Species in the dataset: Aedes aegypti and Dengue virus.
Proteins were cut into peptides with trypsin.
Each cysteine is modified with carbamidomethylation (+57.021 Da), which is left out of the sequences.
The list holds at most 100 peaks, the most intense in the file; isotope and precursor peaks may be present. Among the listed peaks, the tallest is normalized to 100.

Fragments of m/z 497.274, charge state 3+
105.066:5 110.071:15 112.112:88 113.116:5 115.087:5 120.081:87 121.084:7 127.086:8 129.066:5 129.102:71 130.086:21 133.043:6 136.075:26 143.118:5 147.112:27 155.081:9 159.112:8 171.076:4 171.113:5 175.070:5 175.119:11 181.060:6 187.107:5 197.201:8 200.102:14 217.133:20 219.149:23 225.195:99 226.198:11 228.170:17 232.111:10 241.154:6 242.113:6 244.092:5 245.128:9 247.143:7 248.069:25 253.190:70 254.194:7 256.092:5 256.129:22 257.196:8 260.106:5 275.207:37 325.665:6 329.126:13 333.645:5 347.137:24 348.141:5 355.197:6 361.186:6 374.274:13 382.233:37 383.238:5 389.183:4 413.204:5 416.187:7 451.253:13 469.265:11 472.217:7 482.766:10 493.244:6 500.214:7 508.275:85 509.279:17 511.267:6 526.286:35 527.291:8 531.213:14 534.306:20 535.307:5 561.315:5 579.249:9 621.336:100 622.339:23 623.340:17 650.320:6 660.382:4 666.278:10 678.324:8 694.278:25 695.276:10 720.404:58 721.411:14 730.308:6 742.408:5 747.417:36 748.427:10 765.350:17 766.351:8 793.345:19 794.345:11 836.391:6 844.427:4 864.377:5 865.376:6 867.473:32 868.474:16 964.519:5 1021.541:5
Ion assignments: 147.112 y1 +K; 275.207 y2 +K; 374.274 y3 +V; 534.306 y4 +C; 621.336 y5 +S; 720.404 y6 +V; 867.473 y7 +F; 964.519 y8 +P; 482.766 y8(2+); 1021.541 y9 +G; 253.190 b2 +(+26)-IL; 382.233 b3 +E; 469.265 b4 +S; 526.286 b5 +G; 129.102 y1-H2O; 130.086 y1-NH3; 257.196 y2-H2O; 451.253 b4-H2O; 508.275 b5-H2O; 112.112 a1; 225.195 a2; 127.086 GP-CO internal; 155.081 GP internal; 159.112 VS-CO internal; 187.107 VS internal; 217.133 PF-CO internal; 219.149 FV-CO internal; 228.170 VK internal; 232.111 CV-CO internal; 242.113 SGP internal; 245.128 PF internal; 247.143 FV internal; 248.069 SC internal; 260.106 CV internal; 329.126 VSC-H2O internal; 347.137 VSC internal; 389.183 SGPF internal; 120.081 imm(F); 133.043 imm(C(cam)); 113.116 a1 13C; 121.084 imm(F) 13C; 226.198 a2 13C; 254.194 b2 13C; 348.141 VSC internal 13C; 383.238 b3 13C; 509.279 b5-H2O 13C; 527.291 b5 13C; 535.307 y4 13C; 622.339 y5 13C; 623.340 y5 13C2; 721.411 y6 13C; 868.474 y7 13C
Candidate sequences:
1. (+26)-ILESGPFVSCVKK: fairly high, 90%
Modifications: an acetaldehyde adduct on the N-terminus | Calculated mass: 1488.8010 Da | Bond coverage: 11 of 12 | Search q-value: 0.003 | Source protein: Serotransferrin (TF, Q29443) | Position in protein: 48-60 | Organism: Bos taurus | Observed mass: 1488.800 Da